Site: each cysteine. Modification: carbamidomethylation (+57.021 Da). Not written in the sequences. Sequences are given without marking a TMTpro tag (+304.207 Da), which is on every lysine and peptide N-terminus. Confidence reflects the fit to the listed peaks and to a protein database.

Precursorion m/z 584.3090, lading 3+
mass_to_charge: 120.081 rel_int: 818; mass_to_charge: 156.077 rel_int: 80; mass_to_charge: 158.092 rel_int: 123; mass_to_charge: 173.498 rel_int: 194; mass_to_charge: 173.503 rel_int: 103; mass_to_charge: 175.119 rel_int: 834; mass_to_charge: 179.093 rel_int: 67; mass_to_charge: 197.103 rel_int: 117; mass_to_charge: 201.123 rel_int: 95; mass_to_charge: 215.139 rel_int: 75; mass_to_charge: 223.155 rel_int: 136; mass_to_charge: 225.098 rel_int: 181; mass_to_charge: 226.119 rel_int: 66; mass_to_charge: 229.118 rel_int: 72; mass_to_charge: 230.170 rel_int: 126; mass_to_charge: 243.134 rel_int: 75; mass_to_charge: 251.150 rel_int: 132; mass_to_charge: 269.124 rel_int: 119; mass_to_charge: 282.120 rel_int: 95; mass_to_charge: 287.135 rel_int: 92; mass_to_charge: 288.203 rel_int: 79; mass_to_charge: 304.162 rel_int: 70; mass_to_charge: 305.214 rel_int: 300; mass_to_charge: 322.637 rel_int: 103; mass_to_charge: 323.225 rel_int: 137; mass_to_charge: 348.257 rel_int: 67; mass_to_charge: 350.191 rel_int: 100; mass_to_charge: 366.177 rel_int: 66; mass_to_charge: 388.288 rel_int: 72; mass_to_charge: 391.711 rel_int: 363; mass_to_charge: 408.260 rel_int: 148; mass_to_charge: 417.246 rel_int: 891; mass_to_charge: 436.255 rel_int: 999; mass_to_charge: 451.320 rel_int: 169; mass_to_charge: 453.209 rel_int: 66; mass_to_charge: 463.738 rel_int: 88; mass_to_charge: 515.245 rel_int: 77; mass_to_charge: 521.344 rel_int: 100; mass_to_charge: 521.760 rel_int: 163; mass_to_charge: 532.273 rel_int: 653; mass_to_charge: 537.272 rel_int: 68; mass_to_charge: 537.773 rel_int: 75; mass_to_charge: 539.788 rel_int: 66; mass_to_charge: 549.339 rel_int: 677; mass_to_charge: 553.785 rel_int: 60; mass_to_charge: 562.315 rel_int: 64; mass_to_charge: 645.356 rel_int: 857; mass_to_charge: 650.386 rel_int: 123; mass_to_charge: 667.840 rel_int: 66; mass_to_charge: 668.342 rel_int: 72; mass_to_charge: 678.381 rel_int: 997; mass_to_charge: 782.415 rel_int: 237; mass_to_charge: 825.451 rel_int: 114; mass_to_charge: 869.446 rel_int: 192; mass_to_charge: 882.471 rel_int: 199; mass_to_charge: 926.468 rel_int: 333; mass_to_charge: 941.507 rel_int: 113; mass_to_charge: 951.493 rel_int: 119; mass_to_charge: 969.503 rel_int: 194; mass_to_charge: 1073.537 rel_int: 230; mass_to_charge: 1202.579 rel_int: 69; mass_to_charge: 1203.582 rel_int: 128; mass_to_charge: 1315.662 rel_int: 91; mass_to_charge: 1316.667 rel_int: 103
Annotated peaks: 175.119 y1, 304.162 y2, 417.246 y3, 532.273 y4, 645.356 y5, 782.415 y6, 391.711 y6^2+, 869.446 y7, 926.468 y8, 463.738 y8^2+, 1073.537 y9, 537.272 y9^2+, 1202.579 y10, 1315.662 y11, 436.255 b1, 549.339 b2, 678.381 b3, 825.451 b4, 882.471 b5, 969.503 b6, 553.785 b7^2+, 667.840 b9^2+, 158.092 y1-NH3, 287.135 y2-NH3, 515.245 y4-NH3, 951.493 b6-H2O, 1316.667 b9-H2O, 408.260 a1, 521.344 a2, 650.386 a3, 941.507 a6, 197.103 int SH-CO, 201.123 int LD-CO, 215.139 int LE-CO, 223.155 int HL-CO, 225.098 int SH, 229.118 int LD, 243.134 int LE, 251.150 int HL, 282.120 int GSH, 366.177 int HLD, 453.209 int SHLD, 120.081 imm F, 305.214 tag ion, 537.773 y9^2+ iso1, 668.342 b9^2+ iso1
Peptide: MLEFGSHLDLER [0.99]
Mods: only the fixed ones
Formula: C71[13C]7H124N18[15N]2O23S
Precursor mass error: +0.4 ppm
Source protein: Inward rectifier potassium channel 4 (Kcnj4, P52190)
Residues: 416-427
Protein's organism: Rattus norvegicus
Order not shown by the fragments: none

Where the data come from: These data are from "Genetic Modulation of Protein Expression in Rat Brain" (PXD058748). Sample origin: Rattus norvegicus. The sample: material: whole brain. Digestion of the proteins employed trypsin. MS2 spectra: HCD, acquired on Orbitrap Fusion.